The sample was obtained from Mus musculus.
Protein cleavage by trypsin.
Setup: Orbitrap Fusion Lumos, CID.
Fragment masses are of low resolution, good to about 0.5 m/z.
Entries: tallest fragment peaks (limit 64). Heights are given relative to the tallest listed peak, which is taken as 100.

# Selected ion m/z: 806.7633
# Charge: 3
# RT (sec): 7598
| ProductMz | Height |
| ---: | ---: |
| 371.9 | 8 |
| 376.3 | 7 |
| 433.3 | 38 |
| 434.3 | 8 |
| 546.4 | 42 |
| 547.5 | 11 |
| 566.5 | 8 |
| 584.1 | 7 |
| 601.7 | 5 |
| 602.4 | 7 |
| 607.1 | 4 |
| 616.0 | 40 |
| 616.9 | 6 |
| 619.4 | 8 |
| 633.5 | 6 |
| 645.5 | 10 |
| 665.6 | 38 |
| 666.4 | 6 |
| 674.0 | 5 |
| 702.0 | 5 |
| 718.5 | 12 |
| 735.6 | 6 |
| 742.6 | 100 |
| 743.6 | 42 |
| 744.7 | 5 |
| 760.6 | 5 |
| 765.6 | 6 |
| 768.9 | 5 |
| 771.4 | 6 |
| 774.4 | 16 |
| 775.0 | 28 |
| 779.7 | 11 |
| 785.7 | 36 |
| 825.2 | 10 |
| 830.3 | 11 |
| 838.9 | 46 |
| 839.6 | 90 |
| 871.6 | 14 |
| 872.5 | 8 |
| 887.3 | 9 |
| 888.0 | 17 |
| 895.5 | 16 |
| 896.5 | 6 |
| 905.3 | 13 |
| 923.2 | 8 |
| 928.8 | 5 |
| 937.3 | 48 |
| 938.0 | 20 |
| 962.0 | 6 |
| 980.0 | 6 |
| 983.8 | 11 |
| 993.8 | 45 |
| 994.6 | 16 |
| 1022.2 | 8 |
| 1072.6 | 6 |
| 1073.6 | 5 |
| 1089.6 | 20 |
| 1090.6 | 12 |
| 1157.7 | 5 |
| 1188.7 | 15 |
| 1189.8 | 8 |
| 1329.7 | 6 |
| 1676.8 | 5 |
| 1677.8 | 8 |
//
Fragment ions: y1 +K[TMT6plex] at 376.3; y2 +G at 433.3; y3 +L at 546.4; y4 +V at 645.5; y5 +P at 742.6; y5++ at 371.9; y6 +E at 871.6; y7 +W[Dioxidation] at 1089.6; y8 +V at 1188.7; y11++ +M[Oxidation]NV at 775.0; b8++ at 566.5; b9++ +V at 616.0; b10 +V at 1329.7; b10++ at 665.6; b11++ +W[Dioxidation] at 774.4; b12 +E at 1676.8; b12++ at 838.9; b13++ +P at 887.3; b15++ +VL at 993.8; b16++ +G at 1022.2; y7-NH3 at 1072.6; b14++ or y14++ at 937.3; y2 iso1 at 434.3; y3 iso1 at 547.5; y5 iso1 at 743.6; y6 iso1 at 872.5; y7-NH3 iso1 at 1073.6; y7 iso1 at 1090.6; y8 iso1 at 1189.8
Candidates, best first: {"[TMT6plex]-DVTHSTM[Oxidation]NVVW[Dioxidation]EPVLGK[TMT6plex]": "probable, 90%"}
Molecular formula: C101[13C]8H174N24[15N]2O33S | Monoisotopic mass: 2417.2666 Da | Precursor mass error: +0.6 ppm | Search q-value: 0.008 | Species: Mus musculus | Stretches of unproven order: D1-T6, M7-N8